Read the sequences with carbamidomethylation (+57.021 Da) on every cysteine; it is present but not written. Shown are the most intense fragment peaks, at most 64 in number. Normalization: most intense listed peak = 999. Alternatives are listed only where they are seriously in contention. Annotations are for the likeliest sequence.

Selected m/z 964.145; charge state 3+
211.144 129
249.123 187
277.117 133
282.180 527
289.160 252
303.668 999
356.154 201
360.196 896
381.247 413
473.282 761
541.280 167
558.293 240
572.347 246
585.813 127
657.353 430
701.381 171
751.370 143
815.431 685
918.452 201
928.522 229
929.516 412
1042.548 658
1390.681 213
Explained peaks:
* 289.160 = y2 +NR
* 360.196 = y3 +A
* 473.282 = y4 +I
* 572.347 = y5 +V
* 701.381 = y6 +E
* 815.431 = y7 +N
* 928.522 = y8 +L
* 1042.548 = y9 +N
* 277.117 = b2 +EF
* 558.293 = b5 +PLA
* 657.353 = b6 +V
* 356.154 = b3-H2O
* 249.123 = a2
* 211.144 = int(PL)
* 282.180 = int(PLA)
* 381.247 = int(PLAV)
Peptide: EFPLAVWQTGSGTQTNMNLNEVIANR
Confidence in the match: 0.90
Backbone bonds with an ion: 11 of 25
Neutral mass: 2889.413 Da
Residues the ladder does not order: E1-F2, P3-A5, W7-M17, N25-R26

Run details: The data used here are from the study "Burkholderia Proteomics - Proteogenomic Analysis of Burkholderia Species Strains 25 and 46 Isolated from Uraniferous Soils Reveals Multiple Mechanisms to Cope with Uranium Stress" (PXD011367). Taxon: Burkholderia sp. H5.7(2011). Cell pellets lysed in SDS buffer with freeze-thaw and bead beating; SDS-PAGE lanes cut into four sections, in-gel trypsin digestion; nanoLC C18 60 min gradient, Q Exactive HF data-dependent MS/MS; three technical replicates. Recorded for this sample: strain: SRS-46; genome: SAMN08567954; material: cells; treatment: uranyl nitrate; dose: 1000 µM uranium; time: 1 day; medium: 4 M medium with 0.04% yeast extract. Protease: trypsin.